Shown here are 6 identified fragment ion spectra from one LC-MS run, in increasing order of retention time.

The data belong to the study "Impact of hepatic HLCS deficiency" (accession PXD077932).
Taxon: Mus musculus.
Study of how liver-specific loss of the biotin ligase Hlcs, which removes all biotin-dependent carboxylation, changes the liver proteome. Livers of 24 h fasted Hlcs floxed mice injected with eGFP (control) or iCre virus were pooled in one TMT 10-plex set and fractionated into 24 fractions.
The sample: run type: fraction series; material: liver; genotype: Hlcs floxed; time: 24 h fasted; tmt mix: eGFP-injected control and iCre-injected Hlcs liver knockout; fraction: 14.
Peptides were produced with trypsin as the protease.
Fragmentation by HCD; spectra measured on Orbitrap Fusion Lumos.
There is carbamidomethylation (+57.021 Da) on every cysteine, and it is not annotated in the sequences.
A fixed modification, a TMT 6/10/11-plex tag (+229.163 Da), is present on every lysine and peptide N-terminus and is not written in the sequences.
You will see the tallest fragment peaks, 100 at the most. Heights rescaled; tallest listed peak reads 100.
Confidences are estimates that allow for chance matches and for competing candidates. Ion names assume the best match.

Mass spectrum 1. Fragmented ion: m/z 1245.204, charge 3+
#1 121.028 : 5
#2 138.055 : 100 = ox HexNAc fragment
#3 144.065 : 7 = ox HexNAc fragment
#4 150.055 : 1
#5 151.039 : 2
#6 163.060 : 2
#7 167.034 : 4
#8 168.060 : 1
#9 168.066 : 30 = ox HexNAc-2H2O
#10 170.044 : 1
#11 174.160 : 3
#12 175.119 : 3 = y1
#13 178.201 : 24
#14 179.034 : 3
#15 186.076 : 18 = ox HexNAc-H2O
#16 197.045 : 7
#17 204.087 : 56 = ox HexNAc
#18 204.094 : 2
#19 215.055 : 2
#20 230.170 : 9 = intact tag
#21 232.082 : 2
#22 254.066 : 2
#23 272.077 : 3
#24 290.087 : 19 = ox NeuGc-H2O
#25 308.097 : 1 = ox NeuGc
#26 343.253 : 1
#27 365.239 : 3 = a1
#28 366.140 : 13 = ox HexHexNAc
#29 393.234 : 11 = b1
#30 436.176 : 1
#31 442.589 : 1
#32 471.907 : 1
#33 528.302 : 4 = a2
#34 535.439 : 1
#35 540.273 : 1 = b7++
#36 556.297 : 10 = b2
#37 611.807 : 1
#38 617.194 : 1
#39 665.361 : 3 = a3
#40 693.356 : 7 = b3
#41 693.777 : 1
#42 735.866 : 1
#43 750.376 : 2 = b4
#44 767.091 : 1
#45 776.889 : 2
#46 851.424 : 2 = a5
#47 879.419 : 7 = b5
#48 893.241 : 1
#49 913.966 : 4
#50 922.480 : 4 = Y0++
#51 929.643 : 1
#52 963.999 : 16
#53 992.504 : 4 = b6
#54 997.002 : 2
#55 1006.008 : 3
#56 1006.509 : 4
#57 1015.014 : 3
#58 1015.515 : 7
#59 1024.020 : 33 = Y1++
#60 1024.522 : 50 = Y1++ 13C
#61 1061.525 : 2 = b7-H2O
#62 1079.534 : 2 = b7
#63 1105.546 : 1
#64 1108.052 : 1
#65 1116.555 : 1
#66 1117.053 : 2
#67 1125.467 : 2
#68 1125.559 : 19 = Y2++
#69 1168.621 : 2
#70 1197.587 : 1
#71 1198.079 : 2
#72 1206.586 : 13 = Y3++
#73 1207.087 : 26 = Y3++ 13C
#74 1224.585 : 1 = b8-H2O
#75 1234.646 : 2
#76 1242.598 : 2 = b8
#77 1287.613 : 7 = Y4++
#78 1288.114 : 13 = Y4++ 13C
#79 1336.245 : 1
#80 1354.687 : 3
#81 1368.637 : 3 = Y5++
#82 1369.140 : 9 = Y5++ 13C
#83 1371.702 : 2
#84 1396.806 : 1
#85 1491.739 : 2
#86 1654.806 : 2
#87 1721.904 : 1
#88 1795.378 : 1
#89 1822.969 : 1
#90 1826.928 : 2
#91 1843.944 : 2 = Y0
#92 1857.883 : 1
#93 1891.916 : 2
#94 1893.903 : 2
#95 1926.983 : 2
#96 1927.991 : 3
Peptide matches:
1) YYHGELSYLN(+1888.65)VTR selected as M+1 (strong)
PTMs: an N-glycan of composition HexNAc3Hex6NeuGc1 on N10
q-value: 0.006

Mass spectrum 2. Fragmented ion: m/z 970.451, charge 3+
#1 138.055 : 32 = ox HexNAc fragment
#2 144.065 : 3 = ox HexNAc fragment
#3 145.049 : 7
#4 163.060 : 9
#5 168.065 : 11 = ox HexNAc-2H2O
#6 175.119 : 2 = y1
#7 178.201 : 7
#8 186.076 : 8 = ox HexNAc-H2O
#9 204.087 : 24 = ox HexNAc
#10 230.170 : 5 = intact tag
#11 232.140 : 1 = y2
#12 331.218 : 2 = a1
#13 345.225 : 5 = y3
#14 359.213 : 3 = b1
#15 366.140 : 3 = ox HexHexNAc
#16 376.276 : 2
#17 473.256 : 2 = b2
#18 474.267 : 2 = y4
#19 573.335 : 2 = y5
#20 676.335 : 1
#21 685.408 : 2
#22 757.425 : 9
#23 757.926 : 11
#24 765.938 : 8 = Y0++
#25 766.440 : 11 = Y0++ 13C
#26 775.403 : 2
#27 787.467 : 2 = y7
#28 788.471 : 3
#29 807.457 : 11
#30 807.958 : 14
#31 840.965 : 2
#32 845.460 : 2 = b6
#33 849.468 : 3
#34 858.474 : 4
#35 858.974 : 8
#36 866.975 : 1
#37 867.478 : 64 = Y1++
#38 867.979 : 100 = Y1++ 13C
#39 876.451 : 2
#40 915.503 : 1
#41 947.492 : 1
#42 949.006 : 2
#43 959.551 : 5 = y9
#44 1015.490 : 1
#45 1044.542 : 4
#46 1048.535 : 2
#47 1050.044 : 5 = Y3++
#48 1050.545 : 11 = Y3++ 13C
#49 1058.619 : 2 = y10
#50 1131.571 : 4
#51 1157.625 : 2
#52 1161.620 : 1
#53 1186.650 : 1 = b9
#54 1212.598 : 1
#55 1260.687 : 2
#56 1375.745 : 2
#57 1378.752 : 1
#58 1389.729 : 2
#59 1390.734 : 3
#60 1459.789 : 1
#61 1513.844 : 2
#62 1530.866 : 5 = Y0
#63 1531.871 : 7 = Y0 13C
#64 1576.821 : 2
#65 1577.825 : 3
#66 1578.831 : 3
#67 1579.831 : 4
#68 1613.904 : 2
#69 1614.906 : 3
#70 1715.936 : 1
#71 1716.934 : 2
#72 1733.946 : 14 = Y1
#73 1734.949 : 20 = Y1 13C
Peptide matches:
1) EN(+1378.48)VTATLVELGR (strong)
PTMs: an N-glycan of composition HexNAc2Hex6 on N2
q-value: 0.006

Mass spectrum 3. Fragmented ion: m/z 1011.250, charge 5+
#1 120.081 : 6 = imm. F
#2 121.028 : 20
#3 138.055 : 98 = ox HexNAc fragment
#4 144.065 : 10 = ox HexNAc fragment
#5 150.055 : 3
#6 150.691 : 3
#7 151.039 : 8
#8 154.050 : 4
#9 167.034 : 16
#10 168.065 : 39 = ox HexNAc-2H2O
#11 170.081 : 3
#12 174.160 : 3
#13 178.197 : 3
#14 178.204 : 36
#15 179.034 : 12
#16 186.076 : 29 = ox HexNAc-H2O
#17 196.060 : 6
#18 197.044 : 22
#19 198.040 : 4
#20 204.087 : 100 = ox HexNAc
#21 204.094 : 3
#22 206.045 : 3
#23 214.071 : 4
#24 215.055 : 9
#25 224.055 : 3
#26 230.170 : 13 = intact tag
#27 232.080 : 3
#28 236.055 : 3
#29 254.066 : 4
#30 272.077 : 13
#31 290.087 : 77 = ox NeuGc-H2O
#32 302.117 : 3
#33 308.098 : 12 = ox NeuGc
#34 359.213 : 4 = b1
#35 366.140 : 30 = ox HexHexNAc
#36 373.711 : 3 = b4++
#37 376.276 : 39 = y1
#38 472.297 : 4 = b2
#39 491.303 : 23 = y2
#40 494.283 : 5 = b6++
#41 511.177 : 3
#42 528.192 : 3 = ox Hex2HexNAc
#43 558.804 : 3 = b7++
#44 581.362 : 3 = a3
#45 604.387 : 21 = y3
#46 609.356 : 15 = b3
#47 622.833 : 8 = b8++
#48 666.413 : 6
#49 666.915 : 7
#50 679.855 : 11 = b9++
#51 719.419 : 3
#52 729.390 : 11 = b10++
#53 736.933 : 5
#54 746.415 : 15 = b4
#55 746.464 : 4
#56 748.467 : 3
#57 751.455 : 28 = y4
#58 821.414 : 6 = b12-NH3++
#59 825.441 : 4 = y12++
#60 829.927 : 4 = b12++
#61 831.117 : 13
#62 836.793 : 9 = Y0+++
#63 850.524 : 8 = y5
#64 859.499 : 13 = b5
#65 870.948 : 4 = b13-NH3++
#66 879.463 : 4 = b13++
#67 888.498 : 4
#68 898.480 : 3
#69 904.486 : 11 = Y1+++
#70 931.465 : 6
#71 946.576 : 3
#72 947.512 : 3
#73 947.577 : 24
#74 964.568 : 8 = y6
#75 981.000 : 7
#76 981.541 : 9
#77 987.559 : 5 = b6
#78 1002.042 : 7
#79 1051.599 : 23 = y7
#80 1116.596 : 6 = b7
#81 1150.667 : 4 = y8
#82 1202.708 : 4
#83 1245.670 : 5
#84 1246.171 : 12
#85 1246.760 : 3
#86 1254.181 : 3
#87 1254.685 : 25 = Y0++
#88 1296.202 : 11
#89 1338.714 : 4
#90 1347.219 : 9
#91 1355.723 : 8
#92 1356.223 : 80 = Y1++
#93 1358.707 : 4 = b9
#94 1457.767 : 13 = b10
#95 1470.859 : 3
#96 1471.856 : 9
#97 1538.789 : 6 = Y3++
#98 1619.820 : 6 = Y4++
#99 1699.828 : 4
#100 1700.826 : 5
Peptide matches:
1) ELHHLQEQN(+2543.85)VSNVFLDK (strong)
PTMs: an N-glycan of composition HexNAc4Hex5NeuGc3 on N9
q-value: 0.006

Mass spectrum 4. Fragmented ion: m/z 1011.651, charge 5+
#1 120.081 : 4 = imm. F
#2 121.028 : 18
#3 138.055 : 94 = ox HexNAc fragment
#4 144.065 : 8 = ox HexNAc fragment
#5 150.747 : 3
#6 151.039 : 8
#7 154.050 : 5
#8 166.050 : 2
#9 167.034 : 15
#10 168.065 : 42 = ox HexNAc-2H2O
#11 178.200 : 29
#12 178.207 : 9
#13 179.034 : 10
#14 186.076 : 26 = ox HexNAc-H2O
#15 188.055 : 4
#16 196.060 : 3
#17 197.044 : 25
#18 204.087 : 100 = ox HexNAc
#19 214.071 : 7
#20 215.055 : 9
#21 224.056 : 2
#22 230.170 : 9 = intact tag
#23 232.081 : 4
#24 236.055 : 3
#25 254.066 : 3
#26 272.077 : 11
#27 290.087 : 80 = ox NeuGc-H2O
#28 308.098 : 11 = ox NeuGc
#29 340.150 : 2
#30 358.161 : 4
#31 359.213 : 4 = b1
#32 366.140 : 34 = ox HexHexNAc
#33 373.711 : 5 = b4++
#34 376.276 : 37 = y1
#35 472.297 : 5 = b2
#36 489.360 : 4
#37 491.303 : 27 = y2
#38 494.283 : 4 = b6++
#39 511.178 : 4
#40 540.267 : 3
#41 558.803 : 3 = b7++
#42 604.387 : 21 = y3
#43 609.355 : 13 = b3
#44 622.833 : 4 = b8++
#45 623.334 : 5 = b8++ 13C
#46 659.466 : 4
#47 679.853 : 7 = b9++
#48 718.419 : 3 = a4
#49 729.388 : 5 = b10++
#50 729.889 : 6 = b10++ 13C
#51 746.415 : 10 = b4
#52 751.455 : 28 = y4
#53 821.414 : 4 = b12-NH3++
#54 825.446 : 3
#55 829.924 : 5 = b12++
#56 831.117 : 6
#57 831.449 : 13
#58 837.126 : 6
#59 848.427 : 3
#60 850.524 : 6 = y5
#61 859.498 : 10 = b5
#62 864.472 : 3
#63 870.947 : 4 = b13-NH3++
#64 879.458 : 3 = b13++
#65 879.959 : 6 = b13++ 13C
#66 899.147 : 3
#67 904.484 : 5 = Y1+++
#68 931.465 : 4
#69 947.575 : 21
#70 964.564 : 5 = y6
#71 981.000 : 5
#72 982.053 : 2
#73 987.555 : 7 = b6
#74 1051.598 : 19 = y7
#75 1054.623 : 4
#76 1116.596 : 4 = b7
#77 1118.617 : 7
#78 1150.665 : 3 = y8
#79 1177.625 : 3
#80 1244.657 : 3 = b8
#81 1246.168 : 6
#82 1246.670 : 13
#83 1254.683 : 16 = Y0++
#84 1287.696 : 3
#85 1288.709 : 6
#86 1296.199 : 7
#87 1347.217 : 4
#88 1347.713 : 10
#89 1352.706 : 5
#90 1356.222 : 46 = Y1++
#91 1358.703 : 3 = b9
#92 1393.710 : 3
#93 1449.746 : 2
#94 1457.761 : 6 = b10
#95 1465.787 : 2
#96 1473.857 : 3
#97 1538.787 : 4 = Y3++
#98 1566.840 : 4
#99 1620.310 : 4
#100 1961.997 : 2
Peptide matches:
1) ELHHLQEQN(+2543.85)VSNVFLDK selected as M+2 (strong)
PTMs: an N-glycan of composition HexNAc4Hex5NeuGc3 on N9
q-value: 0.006

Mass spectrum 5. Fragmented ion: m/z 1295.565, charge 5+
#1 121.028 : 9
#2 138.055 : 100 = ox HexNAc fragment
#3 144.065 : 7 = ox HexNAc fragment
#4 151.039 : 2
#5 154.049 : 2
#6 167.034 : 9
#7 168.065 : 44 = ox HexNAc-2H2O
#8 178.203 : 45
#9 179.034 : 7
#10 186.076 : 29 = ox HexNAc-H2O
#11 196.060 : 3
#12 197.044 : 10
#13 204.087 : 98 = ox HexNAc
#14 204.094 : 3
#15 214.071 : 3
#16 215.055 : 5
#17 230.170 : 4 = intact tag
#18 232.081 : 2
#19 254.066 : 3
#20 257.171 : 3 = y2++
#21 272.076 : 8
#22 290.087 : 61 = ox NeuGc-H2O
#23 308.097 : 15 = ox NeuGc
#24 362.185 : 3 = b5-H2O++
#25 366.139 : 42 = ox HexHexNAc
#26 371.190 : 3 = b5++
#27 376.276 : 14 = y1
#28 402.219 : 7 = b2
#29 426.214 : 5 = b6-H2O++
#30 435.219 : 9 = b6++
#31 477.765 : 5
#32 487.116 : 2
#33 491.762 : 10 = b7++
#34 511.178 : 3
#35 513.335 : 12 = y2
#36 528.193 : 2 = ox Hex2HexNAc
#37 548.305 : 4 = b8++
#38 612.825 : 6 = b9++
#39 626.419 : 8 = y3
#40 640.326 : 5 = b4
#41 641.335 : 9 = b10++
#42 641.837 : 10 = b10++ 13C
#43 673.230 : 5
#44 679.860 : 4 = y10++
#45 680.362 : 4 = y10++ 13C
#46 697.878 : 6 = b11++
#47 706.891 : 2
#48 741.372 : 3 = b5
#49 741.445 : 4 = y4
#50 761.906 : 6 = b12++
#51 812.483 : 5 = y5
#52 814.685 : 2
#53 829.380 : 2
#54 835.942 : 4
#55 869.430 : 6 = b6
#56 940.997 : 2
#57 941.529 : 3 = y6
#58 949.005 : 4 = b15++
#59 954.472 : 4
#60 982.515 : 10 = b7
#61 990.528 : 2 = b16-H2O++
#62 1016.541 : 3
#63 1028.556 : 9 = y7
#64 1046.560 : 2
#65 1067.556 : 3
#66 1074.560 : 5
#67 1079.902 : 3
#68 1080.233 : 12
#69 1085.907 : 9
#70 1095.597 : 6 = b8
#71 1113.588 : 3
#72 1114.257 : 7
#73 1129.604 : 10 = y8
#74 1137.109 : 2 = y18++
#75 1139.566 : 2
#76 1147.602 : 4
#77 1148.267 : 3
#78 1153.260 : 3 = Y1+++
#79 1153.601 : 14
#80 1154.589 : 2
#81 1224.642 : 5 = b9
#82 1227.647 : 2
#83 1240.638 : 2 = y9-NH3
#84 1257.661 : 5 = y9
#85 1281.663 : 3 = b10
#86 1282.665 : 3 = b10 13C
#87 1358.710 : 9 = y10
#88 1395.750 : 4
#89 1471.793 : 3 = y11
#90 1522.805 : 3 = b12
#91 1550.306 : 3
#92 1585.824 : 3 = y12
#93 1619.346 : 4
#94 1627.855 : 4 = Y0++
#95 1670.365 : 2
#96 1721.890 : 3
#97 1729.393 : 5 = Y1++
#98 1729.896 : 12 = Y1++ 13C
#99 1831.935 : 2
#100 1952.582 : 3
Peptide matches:
1) GDTHTQILEGLQFNLTQTSEADIHK with an N-glycan of about 3217 Da, composition not settled, taking the precursor as the M+2 isotope peak (strong)

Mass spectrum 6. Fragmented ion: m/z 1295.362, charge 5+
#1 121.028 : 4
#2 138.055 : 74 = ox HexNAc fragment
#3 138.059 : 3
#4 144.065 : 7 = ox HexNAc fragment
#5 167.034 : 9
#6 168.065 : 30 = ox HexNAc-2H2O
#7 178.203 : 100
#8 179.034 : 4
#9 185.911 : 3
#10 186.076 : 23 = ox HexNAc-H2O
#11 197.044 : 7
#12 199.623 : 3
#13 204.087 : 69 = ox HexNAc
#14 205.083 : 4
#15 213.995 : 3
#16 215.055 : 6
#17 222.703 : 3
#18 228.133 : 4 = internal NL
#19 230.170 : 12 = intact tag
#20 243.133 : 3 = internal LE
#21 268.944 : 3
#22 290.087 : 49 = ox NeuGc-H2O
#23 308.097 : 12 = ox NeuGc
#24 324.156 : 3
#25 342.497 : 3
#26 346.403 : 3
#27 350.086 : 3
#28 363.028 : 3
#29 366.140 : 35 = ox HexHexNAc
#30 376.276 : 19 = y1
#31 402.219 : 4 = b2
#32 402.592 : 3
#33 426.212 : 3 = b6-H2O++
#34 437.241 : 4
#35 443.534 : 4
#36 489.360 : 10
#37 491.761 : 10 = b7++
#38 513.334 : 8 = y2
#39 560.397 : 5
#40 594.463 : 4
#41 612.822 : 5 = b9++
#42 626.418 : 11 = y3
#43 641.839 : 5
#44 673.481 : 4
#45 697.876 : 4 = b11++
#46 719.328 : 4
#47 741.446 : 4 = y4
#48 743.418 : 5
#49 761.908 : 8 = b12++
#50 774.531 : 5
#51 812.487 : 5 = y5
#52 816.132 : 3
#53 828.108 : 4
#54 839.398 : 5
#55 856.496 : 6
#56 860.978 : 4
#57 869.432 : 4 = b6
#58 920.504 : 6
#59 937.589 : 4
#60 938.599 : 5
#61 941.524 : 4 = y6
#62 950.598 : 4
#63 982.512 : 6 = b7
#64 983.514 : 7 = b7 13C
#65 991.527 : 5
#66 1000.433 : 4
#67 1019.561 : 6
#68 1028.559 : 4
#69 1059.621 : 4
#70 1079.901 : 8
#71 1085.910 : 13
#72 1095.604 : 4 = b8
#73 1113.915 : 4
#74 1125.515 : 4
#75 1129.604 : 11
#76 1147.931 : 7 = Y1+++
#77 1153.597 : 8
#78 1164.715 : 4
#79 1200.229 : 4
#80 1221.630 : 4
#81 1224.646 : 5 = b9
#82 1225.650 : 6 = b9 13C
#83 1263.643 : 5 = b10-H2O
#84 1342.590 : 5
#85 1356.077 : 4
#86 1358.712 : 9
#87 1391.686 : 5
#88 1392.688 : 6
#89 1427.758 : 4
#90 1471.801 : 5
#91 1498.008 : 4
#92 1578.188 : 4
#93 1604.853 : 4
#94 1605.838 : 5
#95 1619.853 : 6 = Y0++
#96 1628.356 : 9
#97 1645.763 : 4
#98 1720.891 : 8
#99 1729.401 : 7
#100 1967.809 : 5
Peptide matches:
1) GDTHTQILEGLQFN(+3233.09)LTQTAEADIHK selected as M+1 (strong)
PTMs: an N-glycan of composition HexNAc5Hex8NeuGc3 on N14
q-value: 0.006